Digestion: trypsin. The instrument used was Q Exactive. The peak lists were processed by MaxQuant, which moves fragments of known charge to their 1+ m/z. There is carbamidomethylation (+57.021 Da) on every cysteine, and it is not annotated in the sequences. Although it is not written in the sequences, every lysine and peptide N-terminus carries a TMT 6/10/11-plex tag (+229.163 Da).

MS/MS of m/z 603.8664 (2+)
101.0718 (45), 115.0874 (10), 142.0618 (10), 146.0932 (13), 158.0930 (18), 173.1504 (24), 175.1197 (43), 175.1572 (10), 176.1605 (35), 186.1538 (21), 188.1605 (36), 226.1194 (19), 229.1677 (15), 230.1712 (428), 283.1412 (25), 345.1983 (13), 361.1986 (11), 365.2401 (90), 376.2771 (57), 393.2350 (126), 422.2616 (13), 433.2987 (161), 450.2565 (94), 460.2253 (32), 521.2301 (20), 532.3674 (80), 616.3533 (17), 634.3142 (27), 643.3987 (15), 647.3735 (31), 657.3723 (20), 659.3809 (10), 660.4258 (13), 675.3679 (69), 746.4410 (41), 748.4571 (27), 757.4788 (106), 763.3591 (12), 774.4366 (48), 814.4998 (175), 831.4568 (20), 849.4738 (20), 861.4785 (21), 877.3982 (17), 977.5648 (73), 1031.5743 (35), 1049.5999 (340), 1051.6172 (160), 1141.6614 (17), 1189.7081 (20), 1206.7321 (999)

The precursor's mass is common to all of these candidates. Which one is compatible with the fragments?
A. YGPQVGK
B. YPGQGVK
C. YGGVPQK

Candidate A, YGPQVGK.

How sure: 0.99
Fragment ions:
| m/z | ion |
|---|---|
| 101.0718 | Imm-Q |
| 230.1712 | cleaved tag |
| 283.1412 | int. GPQ |
| 365.2401 | a(1) |
| 376.2771 | y(1) |
| 393.2350 | b(1) |
| 422.2616 | a(2) |
| 433.2987 | y(2) |
| 450.2565 | b(2) |
| 532.3674 | y(3) |
| 643.3987 | y(4)-NH3 |
| 647.3735 | a(4) |
| 660.4258 | y(4) |
| 675.3679 | b(4) |
| 746.4410 | a(5) |
| 757.4788 | y(5) |
| 774.4366 | b(5) |
| 814.4998 | y(6) |
| 831.4568 | b(6) |
| 1206.7321 | p |